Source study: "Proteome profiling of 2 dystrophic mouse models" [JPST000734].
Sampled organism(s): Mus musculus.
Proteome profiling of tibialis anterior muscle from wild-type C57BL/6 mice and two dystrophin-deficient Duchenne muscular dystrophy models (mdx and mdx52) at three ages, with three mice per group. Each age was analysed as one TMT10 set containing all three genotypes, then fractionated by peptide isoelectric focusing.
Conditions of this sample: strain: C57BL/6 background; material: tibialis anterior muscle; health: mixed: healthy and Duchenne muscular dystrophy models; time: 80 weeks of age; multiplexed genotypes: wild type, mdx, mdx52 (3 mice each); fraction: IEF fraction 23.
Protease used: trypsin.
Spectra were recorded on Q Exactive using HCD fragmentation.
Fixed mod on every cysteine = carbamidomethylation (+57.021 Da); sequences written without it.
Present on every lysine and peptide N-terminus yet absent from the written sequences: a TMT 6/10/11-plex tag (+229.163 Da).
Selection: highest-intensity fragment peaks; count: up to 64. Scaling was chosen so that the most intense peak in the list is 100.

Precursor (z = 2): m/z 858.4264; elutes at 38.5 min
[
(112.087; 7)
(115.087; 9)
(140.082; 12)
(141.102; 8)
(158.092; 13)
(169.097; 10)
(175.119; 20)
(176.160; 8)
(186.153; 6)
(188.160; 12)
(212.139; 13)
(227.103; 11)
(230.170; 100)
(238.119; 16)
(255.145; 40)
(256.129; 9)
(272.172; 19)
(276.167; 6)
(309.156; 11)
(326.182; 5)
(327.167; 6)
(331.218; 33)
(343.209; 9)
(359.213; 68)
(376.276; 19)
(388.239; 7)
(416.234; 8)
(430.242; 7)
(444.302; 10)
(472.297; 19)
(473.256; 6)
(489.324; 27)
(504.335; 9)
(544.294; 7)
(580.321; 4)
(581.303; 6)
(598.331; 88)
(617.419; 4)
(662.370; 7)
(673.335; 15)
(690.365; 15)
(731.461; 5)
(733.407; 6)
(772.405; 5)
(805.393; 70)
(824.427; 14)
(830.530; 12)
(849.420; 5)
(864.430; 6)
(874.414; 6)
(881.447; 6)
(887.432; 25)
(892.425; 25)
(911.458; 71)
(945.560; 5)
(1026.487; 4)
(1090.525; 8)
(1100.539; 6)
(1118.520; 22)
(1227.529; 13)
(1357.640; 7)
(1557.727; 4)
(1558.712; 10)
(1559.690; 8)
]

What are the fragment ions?
230.170 [whole tag]; 598.331 [y6]; 911.458 [y9]; 805.393 [b4]; 359.213 [b1]; 255.145 [y2-NH3]; 331.218 [a1]; 892.425 [b5]; 1118.520 [b7]; 175.119 [y1]; 272.172 [y2]; 472.297 [b2]; 238.119 [int(PAS-H2O)]; 690.365 [b3]; 824.427 [y8]; 158.092 [y1-NH3]; 1227.529 [y11-NH3]; 227.103 [int(PE)]; 444.302 [a2]; 169.097 [int(PA)]; 343.209 [y3]; 256.129 [int(PAS)]; 141.102 [int(PA-CO)]; 1090.525 [a7]; 430.242 [y4]; 1357.640 [y12]; 112.087 [immonium R-NH3]; 662.370 [a3]; 327.167 [int(PASA)]; 874.414 [b5-H2O]; 581.303 [y6-NH3]; 864.430 [a5]; 326.182 [y3-NH3]; 849.420 [parent-H2O 2+]; 1026.487 [y10]; 580.321 [y6-H2O]

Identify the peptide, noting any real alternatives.
ELW(+31.99)DSPEPASAPR
Estimated probability: 90%
Competing matches: none in contention